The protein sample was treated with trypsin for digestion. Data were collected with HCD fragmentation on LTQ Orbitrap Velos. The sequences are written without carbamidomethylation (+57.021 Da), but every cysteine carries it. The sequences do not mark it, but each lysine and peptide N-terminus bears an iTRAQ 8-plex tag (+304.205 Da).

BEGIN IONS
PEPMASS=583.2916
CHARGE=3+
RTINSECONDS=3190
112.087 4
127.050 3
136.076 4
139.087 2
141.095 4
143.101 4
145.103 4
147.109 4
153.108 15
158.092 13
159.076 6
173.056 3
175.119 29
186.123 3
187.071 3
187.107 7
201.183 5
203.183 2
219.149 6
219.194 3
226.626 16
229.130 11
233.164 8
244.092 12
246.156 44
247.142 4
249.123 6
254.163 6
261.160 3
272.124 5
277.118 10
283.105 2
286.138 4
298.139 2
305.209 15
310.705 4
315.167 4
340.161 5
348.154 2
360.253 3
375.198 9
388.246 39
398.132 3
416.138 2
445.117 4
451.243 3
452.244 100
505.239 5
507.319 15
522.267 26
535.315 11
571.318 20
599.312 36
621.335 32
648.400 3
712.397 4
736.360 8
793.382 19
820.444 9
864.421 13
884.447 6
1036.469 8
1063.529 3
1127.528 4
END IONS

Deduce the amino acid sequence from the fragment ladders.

The precursor is at m/z 583.2916, its charge is 3+, and its neutral mass is 1746.853 Da.

The y ions, taken from the C-terminus, build up from water plus a proton (19.018):
y1 175.119: +156.101 = R
y2 246.156: +71.037 = A
y3 375.198: +129.042 = E
y4 522.267: +147.069 = F
y5 621.335: +99.068 = V
y6 736.360: +115.025 = D
y7 793.382: +57.022 = G
y8 864.421: +71.039 = A
y10 1036.469: +172.048 = a gap, perhaps D + G
Last y ion to whole peptide (MH+): 711.39 = residues left unassigned

b series, N-terminal residue first, counted from a proton (1.007):
b1 452.244: +451.237 = M(+15.99) with the terminal +304.21
b2 599.312: +147.068 = F
b3 712.397: +113.085 = L/I
b5 884.447: +172.050 = a gap, perhaps D + G
b? 1127.528: +243.081 = a gap, perhaps D + Q, or E + N, or G + W

Reading, N- to C-terminus: M[Oxidation]FL(172.050 Da)AGDVFEAR (unresolved stretches are given as masses). Leu and Ile weigh the same, so both are written L.

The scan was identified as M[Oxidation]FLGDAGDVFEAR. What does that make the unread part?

172.050 = GD (calculated 172.048)
Peptide mass: 1746.855 Da (calculated).

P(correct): 0.99
Annotated peaks: 112.087 immonium R-NH3, 158.092 y1-NH3, 159.076 internal DA-CO, 173.056 internal GD, 175.119 y1, 187.071 internal DA, 219.149 internal VF-CO, 229.130 y2-NH3, 233.164 internal FL-CO, 244.092 internal GDA, 246.156 y2, 247.142 internal VF, 249.123 internal FE-CO, 261.160 internal FL, 272.124 internal GDV, 277.118 internal FE, 286.138 internal LGD, 305.209 whole tag, 348.154 internal FEA, 375.198 y3, 452.244 b1, 505.239 y4-NH3, 522.267 y4, 535.315 b2-CH4SO, 571.318 a2, 599.312 b2, 621.335 y5, 648.400 b3-CH4SO, 712.397 b3, 736.360 y6, 793.382 y7, 820.444 b5-CH4SO, 864.421 y8, 884.447 b5, 1036.469 y10, 1063.529 b8-CH4SO, 1127.528 b8